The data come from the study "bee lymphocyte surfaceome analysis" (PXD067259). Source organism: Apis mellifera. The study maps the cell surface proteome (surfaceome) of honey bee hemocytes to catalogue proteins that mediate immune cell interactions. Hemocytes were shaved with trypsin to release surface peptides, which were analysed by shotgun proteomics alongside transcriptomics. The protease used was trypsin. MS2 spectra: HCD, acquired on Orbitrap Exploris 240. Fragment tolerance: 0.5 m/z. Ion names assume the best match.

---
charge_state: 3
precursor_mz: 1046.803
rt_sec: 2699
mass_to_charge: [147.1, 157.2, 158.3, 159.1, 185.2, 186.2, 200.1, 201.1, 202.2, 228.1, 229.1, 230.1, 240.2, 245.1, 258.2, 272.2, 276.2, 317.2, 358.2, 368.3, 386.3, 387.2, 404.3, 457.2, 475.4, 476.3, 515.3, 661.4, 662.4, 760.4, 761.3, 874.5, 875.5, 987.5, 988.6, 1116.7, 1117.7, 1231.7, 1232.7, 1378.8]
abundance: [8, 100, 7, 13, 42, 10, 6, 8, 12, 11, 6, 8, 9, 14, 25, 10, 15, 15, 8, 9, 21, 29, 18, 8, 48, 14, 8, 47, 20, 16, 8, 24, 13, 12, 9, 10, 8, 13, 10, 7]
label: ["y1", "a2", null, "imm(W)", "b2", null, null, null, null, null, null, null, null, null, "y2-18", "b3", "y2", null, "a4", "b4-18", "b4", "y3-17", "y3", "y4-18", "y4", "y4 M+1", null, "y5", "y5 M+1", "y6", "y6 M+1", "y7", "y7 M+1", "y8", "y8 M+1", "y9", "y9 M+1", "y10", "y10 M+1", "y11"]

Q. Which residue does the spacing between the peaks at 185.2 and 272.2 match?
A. The gap is 87.0, which matches serine (S), residue mass 87.0.

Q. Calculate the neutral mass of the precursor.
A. Computed: 3137.387 Da. Method: (m/z − 1.00728) × 3.

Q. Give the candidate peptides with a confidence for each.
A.
* ALSNDEDETYHGSLNNFDELNVWAQEK	0.99